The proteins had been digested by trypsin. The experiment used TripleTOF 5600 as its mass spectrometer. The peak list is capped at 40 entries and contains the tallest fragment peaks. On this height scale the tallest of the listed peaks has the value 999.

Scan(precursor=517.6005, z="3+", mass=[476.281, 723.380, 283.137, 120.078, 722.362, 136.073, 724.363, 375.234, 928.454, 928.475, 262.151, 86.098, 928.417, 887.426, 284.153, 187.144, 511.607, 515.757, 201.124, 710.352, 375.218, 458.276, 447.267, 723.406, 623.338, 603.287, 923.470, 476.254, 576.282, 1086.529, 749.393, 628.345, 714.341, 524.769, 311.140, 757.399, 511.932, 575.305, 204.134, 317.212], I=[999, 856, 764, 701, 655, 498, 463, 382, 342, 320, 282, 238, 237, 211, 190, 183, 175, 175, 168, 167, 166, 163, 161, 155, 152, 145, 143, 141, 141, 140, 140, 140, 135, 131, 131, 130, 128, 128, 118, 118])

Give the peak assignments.
262.15: y2 +SR, 375.23: y3 +I, 476.28: y4 +T, 923.47: y8, 1086.53: y9 +Y, 628.35: b5, 757.40: b6 +E, 928.45: b8 +NG, 458.28: y4-18, 603.29: y10-18^2, 710.35: y12-18^2, 447.27: b4-18, 187.14: a2, 511.61: parent-18^3, 511.93: parent-17^3, 201.12: internal IS, 86.10: imm(L/I), 120.08: imm(F), 136.07: imm(Y)

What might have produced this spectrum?
LTIHYENGFTISR
Certainty: very strong, 99%

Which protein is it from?
Beta-2-syntrophin (SNTB2, Q13425), residues 459 to 471.

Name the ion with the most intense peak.
m/z 476.281 is identified as y4, representing the last 4 residues (TISR), charge 1+.